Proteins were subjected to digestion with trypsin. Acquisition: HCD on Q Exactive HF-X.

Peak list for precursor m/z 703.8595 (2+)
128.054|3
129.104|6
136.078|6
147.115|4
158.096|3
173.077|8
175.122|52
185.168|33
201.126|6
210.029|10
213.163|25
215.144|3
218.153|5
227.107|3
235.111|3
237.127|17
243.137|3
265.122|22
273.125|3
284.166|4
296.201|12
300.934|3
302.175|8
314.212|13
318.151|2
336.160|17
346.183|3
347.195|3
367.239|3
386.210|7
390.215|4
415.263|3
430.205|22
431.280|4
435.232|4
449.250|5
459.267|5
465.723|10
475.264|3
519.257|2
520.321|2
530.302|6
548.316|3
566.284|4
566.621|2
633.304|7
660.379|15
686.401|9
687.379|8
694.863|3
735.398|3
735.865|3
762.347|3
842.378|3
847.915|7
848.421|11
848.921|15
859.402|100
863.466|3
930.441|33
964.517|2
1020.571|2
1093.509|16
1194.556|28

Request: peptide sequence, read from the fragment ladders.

Precursor m/z 703.8595, charge 2+, neutral mass 1405.704 Da.

From the C-terminus, the y series, with water plus one proton (19.018) as its origin:
y1 175.122: +156.104 = R
y3 390.215: +215.093 = possibly N + T, or Q + S
y4 519.257: +129.042 = E
y5 633.304: +114.047 = N
y6 762.347: +129.043 = E
y7 859.402: +97.055 = P
y8 930.441: +71.039 = A
y9 1093.509: +163.068 = Y
y10 1194.556: +101.047 = T
Last y ion to whole peptide (MH+): 212.16 = possibly L/I + V

b ions in order from the N-terminus, measured from a proton (1.007):
b2 213.163: +212.156 = possibly L/I + V
b3 314.212: +101.049 = T
b5 548.316: +234.104 = possibly A + Y, or F + S, or H + P

Sequence with mass gaps: [gap 212.156]TYAPENE[gap 215.093]R.

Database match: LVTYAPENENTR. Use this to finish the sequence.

LV weighs 212.152, for the gap of 212.156.
NT weighs 215.091, for the gap of 215.093.
Whole peptide: calculated 1405.684 Da, measured 1405.704.

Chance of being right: 0.99
Annotation: y1 175.122 | y3 390.215 | y4 519.257 | y5 633.304 | y6 762.347 | y7 859.402 | y7++ 430.205 | y8 930.441 | y8++ 465.723 | y9 1093.509 | y10 1194.556 | b2 213.163 | b3 314.212 | b5 548.316 | y1-NH3 158.096 | y7-NH3 842.378 | b3-H2O 296.201 | b4-H2O 459.267 | b5-H2O 530.302 | a2 185.168 | a5 520.321 | internal VT 201.126 | internal PE 227.107 | internal YA 235.111 | internal TY-CO 237.127 | internal TY 265.122 | internal TYA-H2O 318.151 | internal TYA 336.160 | internal VTYA 435.232 | immonium Y 136.078